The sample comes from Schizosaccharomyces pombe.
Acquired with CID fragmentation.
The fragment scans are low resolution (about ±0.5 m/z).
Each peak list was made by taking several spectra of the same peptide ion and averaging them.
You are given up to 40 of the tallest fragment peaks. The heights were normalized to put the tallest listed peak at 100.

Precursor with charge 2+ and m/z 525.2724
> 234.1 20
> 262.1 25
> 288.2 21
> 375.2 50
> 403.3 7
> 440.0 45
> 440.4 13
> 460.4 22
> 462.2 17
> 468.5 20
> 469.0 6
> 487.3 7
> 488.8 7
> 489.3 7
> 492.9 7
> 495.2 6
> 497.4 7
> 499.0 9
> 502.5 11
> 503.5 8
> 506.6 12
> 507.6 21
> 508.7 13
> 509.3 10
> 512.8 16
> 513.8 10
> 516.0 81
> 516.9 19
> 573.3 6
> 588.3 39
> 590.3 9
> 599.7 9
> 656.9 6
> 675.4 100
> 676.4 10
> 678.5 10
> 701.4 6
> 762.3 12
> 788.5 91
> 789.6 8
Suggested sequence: NFLSGAGDIR
Estimated confidence: confident
Molecular formula: C45H72N14O15; Monoisotopic mass: 1048.5302 Da; Taxon: Schizosaccharomyces pombe; Order not shown by the fragments: G5-A6, I9-R10
Fragment assignments:
> 234.1 20 <a_2>
> 262.1 25 <b_2>
> 288.2 21 <y_2>
> 375.2 50 <b_3>
> 403.3 7 <y_3>
> 440.0 45 <?>
> 440.4 13 <?>
> 460.4 22 <?>
> 462.2 17 <b_4>
> 468.5 20 <y_9 2+>
> 469.0 6 <?>
> 487.3 7 <?>
> 488.8 7 <?>
> 489.3 7 <?>
> 492.9 7 <?>
> 495.2 6 <?>
> 497.4 7 <?>
> 499.0 9 <?>
> 502.5 11 <?>
> 503.5 8 <?>
> 506.6 12 <?>
> 507.6 21 <?>
> 508.7 13 <?>
> 509.3 10 <?>
> 512.8 16 <?>
> 513.8 10 <?>
> 516.0 81 <parent-H2O 2+>
> 516.9 19 <?>
> 573.3 6 <b_6-NH3>
> 588.3 39 <y_6>
> 590.3 9 <b_6>
> 599.7 9 <?>
> 656.9 6 <?>
> 675.4 100 <y_7>
> 676.4 10 <y_7 isotope>
> 678.5 10 <?>
> 701.4 6 <?>
> 762.3 12 <b_8>
> 788.5 91 <y_8>
> 789.6 8 <y_8 isotope>